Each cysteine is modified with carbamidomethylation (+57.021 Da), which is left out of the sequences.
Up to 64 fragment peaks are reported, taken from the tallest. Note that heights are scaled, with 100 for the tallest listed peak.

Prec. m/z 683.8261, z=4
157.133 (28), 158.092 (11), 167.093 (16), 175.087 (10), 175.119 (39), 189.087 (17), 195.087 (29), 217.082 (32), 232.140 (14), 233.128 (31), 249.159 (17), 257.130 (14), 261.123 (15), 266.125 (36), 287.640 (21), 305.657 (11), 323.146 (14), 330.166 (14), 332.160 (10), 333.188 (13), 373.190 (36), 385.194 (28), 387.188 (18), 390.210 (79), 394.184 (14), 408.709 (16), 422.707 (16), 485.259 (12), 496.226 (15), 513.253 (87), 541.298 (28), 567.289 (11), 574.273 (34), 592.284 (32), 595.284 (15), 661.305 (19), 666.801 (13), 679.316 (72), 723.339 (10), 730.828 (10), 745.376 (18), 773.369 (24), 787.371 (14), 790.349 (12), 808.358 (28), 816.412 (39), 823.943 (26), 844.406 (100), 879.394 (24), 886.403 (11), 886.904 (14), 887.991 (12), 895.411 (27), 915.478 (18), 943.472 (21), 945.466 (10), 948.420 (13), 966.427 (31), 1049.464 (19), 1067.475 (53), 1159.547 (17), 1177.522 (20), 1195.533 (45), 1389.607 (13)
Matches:
1) NNRQPYAVSELAGHQTSAESW[Oxidation]GTGR (75%)
Measured neutral mass: 2731.275 Da
Ions assigned:
158.092  y1-NH3
167.093  int(GH-CO)
175.119  y1
189.087  int(TS)
195.087  int(GH)
217.082  int(SE)
232.140  y2
233.128  int(PY-CO)
257.130  b4^2
261.123  int(PY)
266.125  int(HQ)
287.640  y5-H2O^2
305.657  b5^2
323.146  int(GHQ)
330.166  int(SEL)
332.160  int(PYA)
333.188  y3
385.194  b3
387.188  b6^2
390.210  y4
394.184  int(AGHQ)
422.707  b7^2
485.259  a4
496.226  b4-NH3
513.253  b4
574.273  y5-H2O
592.284  y5
661.305  y6-H2O
666.801  y12^2
679.316  y6
730.828  y14^2
745.376  a6
773.369  b6
787.371  y15^2
790.349  y7-H2O
808.358  y7
816.412  a7
844.406  b7
879.394  y8
886.403  y17-H2O^2
886.904  y17-NH3^2
895.411  y17^2
915.478  a8
943.472  b8
948.420  y9-H2O
966.427  y9
1049.464  y10-H2O
1067.475  y10
1159.547  b10
1177.522  y11-H2O
1195.533  y11
1389.607  y13

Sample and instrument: Material from Homo sapiens was analysed. 293T-RUNX1-Clu-Myc cells pretreated with MG132 (5 µM, 1 h), then Lac for 6 h; anti-RUNX1 or IgG immunoprecipitation, SDS-PAGE with silver staining, gel strips cut into 2 mm slices, in-gel digestion; Orbitrap Fusion Lumos LC-MS/MS. Recorded for this sample: strain: HEK293T expressing RUNX1-Clu-Myc; genotype: overexpression of RUNX1-Clu-Myc; treatment: MG132 then Lanatoside C; dose: MG132 5 µM; time: MG132 1 h, then Lanatoside C 6 h. Protease: trypsin. MS2 spectra: HCD, acquired on Orbitrap Fusion Lumos.